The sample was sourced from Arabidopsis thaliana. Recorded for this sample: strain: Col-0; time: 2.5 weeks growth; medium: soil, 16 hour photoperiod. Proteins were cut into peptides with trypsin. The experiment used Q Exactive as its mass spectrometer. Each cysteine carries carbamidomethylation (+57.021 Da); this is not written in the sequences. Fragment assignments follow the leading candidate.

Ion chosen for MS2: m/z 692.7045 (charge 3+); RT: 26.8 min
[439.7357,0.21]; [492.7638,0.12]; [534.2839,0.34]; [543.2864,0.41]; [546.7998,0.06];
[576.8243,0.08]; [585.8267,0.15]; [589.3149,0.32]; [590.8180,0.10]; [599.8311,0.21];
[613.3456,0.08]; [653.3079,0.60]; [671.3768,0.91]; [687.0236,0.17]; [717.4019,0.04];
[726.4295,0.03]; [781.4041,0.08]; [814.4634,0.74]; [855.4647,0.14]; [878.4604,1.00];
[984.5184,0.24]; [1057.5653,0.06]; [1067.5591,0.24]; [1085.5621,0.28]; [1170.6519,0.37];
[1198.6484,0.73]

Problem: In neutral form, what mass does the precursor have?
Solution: The m/z less the proton mass (1.00728), all multiplied by 3, is 2075.092 Da.

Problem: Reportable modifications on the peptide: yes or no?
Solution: Reportable modification: yes; oxidation on M15.

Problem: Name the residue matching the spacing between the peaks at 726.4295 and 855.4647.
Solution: For a gap of 129.0352, the match is glutamate (E), with residue mass 129.0426.

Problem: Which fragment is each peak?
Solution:
653.3079,y5
781.4041,y6
878.4604,y7
439.7357,y7^2
546.7998,y9^2
613.3456,b5
726.4295,b6
855.4647,b7
984.5184,b8
492.7638,b8^2
1085.5621,b9
543.2864,b9^2
1198.6484,b10
599.8311,b10^2
589.3149,y5-CH4SO
814.4634,y7-CH4SO
1067.5591,b9-H2O
534.2839,b9-H2O^2
590.8180,b10-H2O^2
1057.5653,a9
1170.6519,a10
671.3768,prec-CH4SO^3
687.0236,prec-NH3^3

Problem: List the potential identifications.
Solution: KVRNDLEETLPKPYM(+15.99)AR [firm]

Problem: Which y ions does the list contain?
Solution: y5, y6, y7 and y9.

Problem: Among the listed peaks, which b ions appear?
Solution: b5, b6, b7, b8, b9 and b10.

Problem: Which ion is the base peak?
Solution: The peak at m/z 878.4604 comes from y7, that is, the last 7 residues (PKPYMAR), charge 1+.

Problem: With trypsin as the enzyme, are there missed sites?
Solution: No cut occurred after K1 and R3, so the count is 2.